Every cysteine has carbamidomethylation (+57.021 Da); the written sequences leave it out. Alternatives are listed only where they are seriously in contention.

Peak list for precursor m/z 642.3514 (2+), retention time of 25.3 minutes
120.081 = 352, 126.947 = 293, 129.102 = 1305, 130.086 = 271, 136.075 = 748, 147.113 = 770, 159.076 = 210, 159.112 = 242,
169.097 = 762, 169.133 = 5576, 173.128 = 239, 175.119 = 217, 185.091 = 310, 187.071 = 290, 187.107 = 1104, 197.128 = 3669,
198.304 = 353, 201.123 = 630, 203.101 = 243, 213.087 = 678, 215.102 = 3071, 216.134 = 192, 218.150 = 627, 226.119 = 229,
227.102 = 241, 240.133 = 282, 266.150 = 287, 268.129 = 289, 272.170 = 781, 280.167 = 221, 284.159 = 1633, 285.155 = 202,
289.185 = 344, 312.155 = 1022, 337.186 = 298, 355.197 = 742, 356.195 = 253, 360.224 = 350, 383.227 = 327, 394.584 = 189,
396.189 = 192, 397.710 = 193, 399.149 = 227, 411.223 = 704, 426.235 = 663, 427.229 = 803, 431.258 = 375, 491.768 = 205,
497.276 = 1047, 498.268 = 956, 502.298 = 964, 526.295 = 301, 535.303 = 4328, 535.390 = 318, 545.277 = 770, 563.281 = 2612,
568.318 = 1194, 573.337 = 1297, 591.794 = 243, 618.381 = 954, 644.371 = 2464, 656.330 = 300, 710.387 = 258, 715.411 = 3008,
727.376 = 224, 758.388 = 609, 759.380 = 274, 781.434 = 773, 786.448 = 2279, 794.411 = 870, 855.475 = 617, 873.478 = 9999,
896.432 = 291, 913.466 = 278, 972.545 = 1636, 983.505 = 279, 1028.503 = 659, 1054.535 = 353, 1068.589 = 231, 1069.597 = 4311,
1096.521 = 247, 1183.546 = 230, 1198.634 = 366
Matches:
1) AE(+14.02)PVSAAAAAAAAAK - 85%
Chemical formula: C55H94N16O19
Explained intensity: 70%
Bond coverage: 13 of 14
Neutral mass: 1282.688 Da
Matched peaks:
y1: 147.11
y2: 218.15
y3: 289.19
y4: 360.22
y5: 431.26
y6: 502.30
y7: 573.34
y8: 644.37
y9: 715.41
y10: 786.45
y11: 873.48
y12: 972.55
y13: 1069.60
y13^2: 535.30
b2: 215.10
b3: 312.16
b4: 411.22
y1-H2O: 129.10
y1-NH3: 130.09
y2-NH3: 201.12
y11-H2O: 855.48
y13-H2O^2: 526.30
a2: 187.11
a3: 284.16
a4: 383.23
int SA: 159.08
int PV-CO: 169.13
int PV: 197.13
int AAAA: 285.16
int PVSA: 355.20
int PVSAA: 426.24

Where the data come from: Proteolytic enzyme: trypsin. Precursors were fragmented using HCD.